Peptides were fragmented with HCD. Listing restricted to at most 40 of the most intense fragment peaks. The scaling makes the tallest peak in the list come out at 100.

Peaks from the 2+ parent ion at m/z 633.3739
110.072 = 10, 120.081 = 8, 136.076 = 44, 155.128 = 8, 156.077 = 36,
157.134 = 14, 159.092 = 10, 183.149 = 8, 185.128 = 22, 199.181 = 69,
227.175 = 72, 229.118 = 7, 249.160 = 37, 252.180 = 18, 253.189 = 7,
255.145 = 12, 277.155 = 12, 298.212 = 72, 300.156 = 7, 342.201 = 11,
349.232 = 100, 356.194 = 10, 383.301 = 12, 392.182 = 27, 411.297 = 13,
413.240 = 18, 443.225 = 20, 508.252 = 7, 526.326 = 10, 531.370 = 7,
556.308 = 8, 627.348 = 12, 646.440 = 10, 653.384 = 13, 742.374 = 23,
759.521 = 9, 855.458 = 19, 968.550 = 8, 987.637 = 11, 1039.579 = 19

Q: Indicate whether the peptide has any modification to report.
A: Nope.

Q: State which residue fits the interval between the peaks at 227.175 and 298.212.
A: gap=71.037; residue=alanine (A); residue mass=71.037

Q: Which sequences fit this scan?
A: ILALLDALSTVH
Estimated confidence: 0.90
Lower-ranked matches: none

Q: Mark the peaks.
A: H immonium = 110.072 | y1 = 156.077 | int. LA-CO = 157.134 | int. LA = 185.128 | a2 = 199.181 | b2 = 227.175 | int. LD = 229.118 | y2 = 255.145 | b3 = 298.212 | int. LDA = 300.156 | int. LLD = 342.201 | y3 = 356.194 | a4 = 383.301 | b4 = 411.297 | int. ALLD = 413.240 | y4 = 443.225 | y5 = 556.308 | y6 = 627.348 | y7 = 742.374 | y8 = 855.458 | y9 = 968.550 | y10 = 1039.579

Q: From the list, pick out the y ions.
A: y1, y2, y3, y4, y5, y6, y7, y8, y9 and y10.

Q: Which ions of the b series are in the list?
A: b2, b3 and b4.

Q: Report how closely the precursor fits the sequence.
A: The computed m/z is 633.3768; the error is therefore -4.6 ppm.

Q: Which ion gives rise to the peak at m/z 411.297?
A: The annotation at m/z 411.297 is b4, which stands for the first 4 residues (ILAL), charge 1+.